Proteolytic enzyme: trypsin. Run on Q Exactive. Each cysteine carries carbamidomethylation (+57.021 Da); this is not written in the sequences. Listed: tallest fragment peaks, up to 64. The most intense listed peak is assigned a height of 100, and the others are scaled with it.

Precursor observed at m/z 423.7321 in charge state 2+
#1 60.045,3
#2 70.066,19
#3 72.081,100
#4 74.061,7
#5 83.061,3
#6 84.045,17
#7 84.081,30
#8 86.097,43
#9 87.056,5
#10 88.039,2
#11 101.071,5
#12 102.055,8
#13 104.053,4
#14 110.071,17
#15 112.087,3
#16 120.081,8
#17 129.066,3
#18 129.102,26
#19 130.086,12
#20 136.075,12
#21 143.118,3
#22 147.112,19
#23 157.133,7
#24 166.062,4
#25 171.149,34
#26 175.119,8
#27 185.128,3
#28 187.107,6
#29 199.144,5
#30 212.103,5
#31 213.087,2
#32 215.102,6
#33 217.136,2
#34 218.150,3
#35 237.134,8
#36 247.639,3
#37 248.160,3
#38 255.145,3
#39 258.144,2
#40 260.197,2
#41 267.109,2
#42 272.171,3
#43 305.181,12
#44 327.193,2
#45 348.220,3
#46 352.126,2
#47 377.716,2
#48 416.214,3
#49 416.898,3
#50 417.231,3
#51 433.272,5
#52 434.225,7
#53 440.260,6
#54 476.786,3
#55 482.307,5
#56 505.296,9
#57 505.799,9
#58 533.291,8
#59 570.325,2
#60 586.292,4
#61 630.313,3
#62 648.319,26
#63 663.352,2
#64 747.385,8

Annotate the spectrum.
147.112 y1, 248.160 y2, 305.181 y3, 434.225 y4, 533.291 y5, 648.319 y6, 747.385 y7, 199.144 b2, 129.102 y1-H2O, 130.086 y1-NH3, 416.214 y4-H2O, 258.144 y5-H2O^2, 630.313 y6-H2O, 171.149 a2, 187.107 int(VD-CO), 215.102 int(VD), 72.081 imm(V), 74.061 imm(T), 84.045 imm(E-H2O), 84.081 imm(K-NH3), 88.039 imm(D), 102.055 imm(E)

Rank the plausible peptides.
VVDVEGTK
How sure: near certain, 99%

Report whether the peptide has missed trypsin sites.
No missed cleavages.